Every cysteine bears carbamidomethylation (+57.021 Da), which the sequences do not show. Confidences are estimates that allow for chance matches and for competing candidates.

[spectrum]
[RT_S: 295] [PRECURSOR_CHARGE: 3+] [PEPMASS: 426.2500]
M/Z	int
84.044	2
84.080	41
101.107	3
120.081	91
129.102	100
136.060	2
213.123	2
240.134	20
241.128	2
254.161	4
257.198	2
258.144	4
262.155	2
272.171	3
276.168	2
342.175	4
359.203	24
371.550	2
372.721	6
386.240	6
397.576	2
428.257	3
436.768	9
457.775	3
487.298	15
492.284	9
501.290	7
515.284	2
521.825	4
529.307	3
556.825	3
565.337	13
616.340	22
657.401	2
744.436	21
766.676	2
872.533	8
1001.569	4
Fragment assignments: y(3) at 359.203; y(4) at 487.298; y(5) at 616.340; y(6) at 744.436; y(6)++ at 372.721; y(7) at 872.533; y(7)++ at 436.768; y(8) at 1001.569; y(8)++ at 501.290; y(9)++ at 565.337; b(2) at 276.168; y(3)-NH3 at 342.175; y(7)-NH3++ at 428.257; y(8)-H2O++ at 492.284; y(9)-NH3++ at 556.825; KE-H2O internal at 240.134; PR internal at 254.161; KK internal at 257.198; KE internal at 258.144; KEK internal at 386.240; EKKE internal at 515.284; imm E-H2O at 84.044; imm K-NH3 at 84.080; imm K at 101.107; imm F at 120.081
First choice: FKEKKEKPRS (confidence 0.99)
Chemical formula: C57H97N17O16; Theoretical neutral mass: 1275.7299 Da; Precursor mass error: -1.4 ppm; Share of listed intensity explained: 71%; Backbone bonds with an ion: 7 of 9; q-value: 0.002; Residues whose order the peaks leave open: P8-S10

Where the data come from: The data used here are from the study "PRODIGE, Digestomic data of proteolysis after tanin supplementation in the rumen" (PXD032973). Source organism: Medicago x varia. The peptides went into the measurement without being digested by a protease.